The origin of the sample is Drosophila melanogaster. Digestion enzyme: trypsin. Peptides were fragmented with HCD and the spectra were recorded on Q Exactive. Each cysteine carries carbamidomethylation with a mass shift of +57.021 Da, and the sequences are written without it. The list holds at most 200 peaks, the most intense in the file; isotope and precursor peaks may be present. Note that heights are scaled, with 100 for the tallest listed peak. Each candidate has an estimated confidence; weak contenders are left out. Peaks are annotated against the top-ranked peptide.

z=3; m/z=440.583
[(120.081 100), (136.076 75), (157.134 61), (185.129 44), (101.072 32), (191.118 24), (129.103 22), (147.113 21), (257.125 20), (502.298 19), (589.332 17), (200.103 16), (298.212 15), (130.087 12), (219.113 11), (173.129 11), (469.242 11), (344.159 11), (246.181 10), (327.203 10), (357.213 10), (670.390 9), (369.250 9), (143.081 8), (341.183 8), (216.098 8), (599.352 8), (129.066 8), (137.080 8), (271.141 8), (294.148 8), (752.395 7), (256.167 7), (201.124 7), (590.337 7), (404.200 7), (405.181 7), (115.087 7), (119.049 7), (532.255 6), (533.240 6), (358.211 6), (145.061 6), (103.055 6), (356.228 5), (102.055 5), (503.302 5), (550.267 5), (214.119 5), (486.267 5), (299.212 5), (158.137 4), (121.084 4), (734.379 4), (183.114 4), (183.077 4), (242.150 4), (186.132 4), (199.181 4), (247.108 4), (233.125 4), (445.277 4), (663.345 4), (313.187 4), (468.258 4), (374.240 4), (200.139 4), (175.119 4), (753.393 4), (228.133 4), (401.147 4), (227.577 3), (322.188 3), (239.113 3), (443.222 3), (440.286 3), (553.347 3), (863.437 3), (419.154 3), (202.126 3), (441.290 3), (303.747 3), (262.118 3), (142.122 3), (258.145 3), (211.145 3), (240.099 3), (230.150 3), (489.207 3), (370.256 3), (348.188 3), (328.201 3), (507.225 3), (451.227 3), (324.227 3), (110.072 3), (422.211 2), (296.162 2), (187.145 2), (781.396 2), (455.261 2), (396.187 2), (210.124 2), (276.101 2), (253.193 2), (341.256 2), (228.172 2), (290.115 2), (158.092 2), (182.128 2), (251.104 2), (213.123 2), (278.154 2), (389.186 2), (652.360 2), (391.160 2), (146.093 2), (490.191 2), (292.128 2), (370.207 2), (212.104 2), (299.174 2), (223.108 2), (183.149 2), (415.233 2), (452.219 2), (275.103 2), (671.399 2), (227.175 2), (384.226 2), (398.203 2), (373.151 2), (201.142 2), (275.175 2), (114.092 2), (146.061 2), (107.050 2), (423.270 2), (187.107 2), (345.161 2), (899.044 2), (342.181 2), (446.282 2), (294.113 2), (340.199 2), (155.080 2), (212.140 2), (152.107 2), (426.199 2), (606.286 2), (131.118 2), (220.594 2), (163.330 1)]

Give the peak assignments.
y1 (147.113), y2 (246.181), y3 (374.240), y4 (445.277), y5 (502.298), y6 (589.332), y7 (752.395), b2 (185.129), b3 (298.212), b4 (369.250), y1-H2O (129.103), y1-NH3 (130.087), y2-H2O (228.172), y3-H2O (356.228), y3-NH3 (357.213), y7-H2O (734.379), a2 (157.134), a4 (341.256), int(SGA) (216.098), int(IAA) (256.167), int(GAQ) (257.125), int(AAQ) (271.141), int(AQV) (299.174), int(SGAQ) (344.159), int(IAAQ) (384.226), Imm-Q (101.072), Imm-Y (136.076), Imm-Y isotope (137.080), a2 isotope (158.137), b2 isotope (186.132), int(SGAQ) isotope (345.161), b4 isotope (370.256), y4 isotope (446.282), y5 isotope (503.302), y6 isotope (590.337), y7 isotope (753.393)

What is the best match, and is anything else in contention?
ALIAAQYSGAQVK
Confidence: 0.99